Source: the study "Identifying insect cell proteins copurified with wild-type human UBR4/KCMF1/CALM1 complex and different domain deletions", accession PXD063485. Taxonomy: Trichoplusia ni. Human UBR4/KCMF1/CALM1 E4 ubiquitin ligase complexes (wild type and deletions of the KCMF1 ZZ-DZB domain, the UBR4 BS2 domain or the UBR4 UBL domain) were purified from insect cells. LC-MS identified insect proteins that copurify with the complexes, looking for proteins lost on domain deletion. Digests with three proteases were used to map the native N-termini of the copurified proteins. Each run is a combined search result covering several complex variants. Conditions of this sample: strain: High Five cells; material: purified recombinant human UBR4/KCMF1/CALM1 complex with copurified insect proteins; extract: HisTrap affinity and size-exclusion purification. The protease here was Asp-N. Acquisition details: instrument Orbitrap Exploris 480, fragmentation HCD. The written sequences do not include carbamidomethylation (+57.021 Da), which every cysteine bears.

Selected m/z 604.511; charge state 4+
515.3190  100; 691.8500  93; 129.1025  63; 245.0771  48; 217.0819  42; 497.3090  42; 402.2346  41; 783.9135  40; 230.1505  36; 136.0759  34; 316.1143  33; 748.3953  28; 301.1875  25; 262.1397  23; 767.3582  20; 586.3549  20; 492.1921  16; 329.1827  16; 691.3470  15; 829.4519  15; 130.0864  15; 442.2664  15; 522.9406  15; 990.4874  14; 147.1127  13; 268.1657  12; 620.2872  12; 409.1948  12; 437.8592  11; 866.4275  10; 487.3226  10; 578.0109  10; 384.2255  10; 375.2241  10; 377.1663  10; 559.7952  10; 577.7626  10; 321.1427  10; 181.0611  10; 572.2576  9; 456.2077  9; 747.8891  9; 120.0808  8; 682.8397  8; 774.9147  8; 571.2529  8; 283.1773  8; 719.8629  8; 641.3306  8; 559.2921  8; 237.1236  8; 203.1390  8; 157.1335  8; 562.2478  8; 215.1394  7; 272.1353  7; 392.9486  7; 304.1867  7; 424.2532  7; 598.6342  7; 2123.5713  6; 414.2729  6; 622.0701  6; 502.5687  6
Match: DRHYCGKCHSTM[+15.9949]VFKDDDK
Reliability: near certain
Matched intensity: 22%
Bonds covered: 10 of 18
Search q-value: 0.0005
Measured neutral mass: 2414.015 Da
Residues whose order the peaks leave open: D1-R2, C5-M12
Fragment matches: imm(F) = 120.0808; y1-18 = 129.1025; y1-17 = 130.0864; imm(Y) = 136.0759; y1 = 147.1127; y2 = 262.1397; b2 = 272.1353; y3 = 377.1663; b3 = 409.1948; y4 = 492.1921; b4 = 572.2576; y5 = 620.2872; y6 = 767.3582; y7 = 866.4275